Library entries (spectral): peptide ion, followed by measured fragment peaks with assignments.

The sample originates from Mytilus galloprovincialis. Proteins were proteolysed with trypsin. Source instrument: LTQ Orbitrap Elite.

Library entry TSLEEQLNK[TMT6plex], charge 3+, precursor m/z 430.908
101.071[13] "Imm-Q"; 102.055[11] "Imm-E"
116.071[5]; 143.082[3]
149.045[6]; 161.092[16] "a2"
167.055[5]; 171.076[5] "b2-H2O"
173.129[15]; 188.159[4]
189.087[15] "b2"; 195.077[3]
197.129[10]; 201.123[7]
208.953[29]; 210.950[9]
213.087[5]; 215.139[9]
230.170[48] "cleaved tag"; 231.098[3]
233.140[5]; 239.139[2]
240.098[8]; 241.082[14]
243.134[17]; 248.181[3]
251.248[25]; 255.261[27]
258.108[8]; 259.092[9]
261.268[32]; 263.191[6]
284.160[27] "b3-H2O"; 300.119[3]
302.171[6] "b3"; 308.161[4]
312.156[3] "SLE-H2O internal"; 313.244[4]
320.919[3]; 330.166[4] "SLE internal"
330.271[6]; 343.016[5]
352.115[3]; 359.029[7]
360.028[4]; 361.026[27]
372.177[10] "LEE internal"; 376.276[56] "y1"
385.209[3]; 386.259[6]
403.219[3]; 413.203[7] "b4-H2O"
456.266[3]; 473.292[21] "y2-NH3"
490.318[100] "y2"; 501.286[19]
524.236[4]; 542.246[3] "b5-H2O"
560.256[5] "b5"; 586.375[4] "y3-NH3"
603.403[32] "y3"; 617.430[3]
1187.577[3]; 1300.469[3]
Confidence in the match: confident, 99%

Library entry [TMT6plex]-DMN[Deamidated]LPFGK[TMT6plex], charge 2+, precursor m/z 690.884
110.071[35]; 110.980[5]
114.293[4]; 120.080[10] "Imm-F"
124.899[5]; 125.382[5]
136.075[8]; 138.259[4]
142.530[5]; 148.746[5]
158.565[5]; 159.975[4]
163.205[5]; 164.118[5]
167.093[10]; 171.019[5]
175.118[8]; 199.233[4]
209.139[7]; 210.675[6]
213.743[5]; 230.170[45] "cleaved tag"
235.196[5]; 237.134[9]
240.684[5]; 255.261[25]
257.255[100]; 261.269[49]
262.758[6]; 279.368[5]
286.870[5]; 305.803[5]
312.872[5]; 318.535[5]
321.255[5]; 336.201[5]
343.599[5]; 345.196[15] "b1"
351.414[6]; 376.275[18] "y1"
385.390[5]; 400.515[6]
433.297[15] "y2"; 461.775[6]
461.965[6]; 523.298[7]
561.200[6]; 580.365[12] "y3"
591.265[100] "b3"; 677.418[47] "y4"
704.348[18] "b4"; 727.317[7]
748.376[7]; 790.497[10] "y5"
873.237[8]; 890.219[8]
985.184[8]; 1036.563[8] "y7"
1069.289[10]; 1097.438[10]
1223.633[23]; 1226.636[37]
1280.842[12]; 1319.105[10]
Confidence in the match: confident, 98%

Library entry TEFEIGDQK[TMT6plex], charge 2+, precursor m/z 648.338
101.071[3] "Imm-Q"; 102.055[8] "Imm-E"
120.081[47] "Imm-F"; 136.076[5]
168.065[4]; 171.112[3] "IG internal"
175.119[10]; 177.102[4]
185.092[4]; 197.128[5]
203.102[56] "a2"; 213.087[3] "b2-H2O"
215.139[6] "EI-CO internal"; 230.170[33] "cleaved tag"
231.098[71] "b2"; 231.113[4]
243.133[3] "EI internal"; 249.123[24] "EF-CO internal"
251.248[40]; 257.255[37]
261.269[47]; 270.181[5]
277.118[26] "EF internal"; 279.133[6]
315.176[3]; 351.311[3]
360.155[3] "b3-H2O"; 369.322[13]
376.276[31] "y1"; 378.166[17] "b3"
429.089[5]; 434.153[3]
479.214[5] "a4"; 487.308[13] "y2-NH3"
504.334[41] "y2"; 507.207[4] "b4"
520.284[3]; 593.273[2]
602.298[6]; 619.360[13] "y3"
658.372[4] "y4-H2O"; 659.351[3] "y4-NH3"
676.383[100] "y4"; 680.604[3]
687.386[4]; 688.559[3]
715.383[3]; 789.466[33] "y5"
806.412[7]; 816.429[3]
823.756[3]; 827.719[3]
844.427[8]; 918.512[11] "y6"
918.717[3]; 1009.364[3]
1065.579[8] "y7"; 1080.027[4]
1081.543[3]; 1137.554[11]
1139.566[9]; 1210.451[4]
1255.260[3]; 1265.133[3]
Confidence in the match: confident, 99%

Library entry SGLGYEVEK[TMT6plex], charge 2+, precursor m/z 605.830
101.071[4]; 102.055[13] "Imm-E"
110.071[6]; 120.081[24]
136.076[55] "Imm-Y"; 141.103[6]
143.118[6]; 145.061[6] "b2"
165.103[6]; 169.098[6]
171.113[6]; 175.119[9]
176.160[5]; 183.114[6]
188.160[5]; 189.087[7]
193.098[55]; 199.072[5]
201.125[6]; 204.134[11]
217.082[9]; 221.093[19]
228.135[5] "GLG internal"; 229.168[4]
230.170[51] "cleaved tag"; 235.108[7]
240.134[9] "b3-H2O"; 248.182[5]
253.242[57]; 255.249[5]
255.261[77]; 258.145[14] "b3"
261.161[6]; 261.269[88]
263.103[24]; 265.119[6]
270.146[4]; 287.173[6] "a4"
289.156[5]; 293.114[6]
297.157[5] "b4-H2O"; 315.167[15] "b4"
344.214[4]; 350.136[9] "GYE internal"
376.188[7]; 376.276[79] "y1"
381.177[4]; 432.226[4]
487.307[12] "y2-H2O"; 489.360[14]
505.319[100] "y2"; 618.402[8]
677.347[12]; 715.418[15] "y4-H2O"
719.451[17]; 733.431[77] "y4"
753.436[9]; 764.380[17]
865.430[7]; 875.408[4]
893.421[18]; 896.492[22] "y5"
953.517[37] "y6"; 1008.565[5]
Confidence in the match: confident, 99%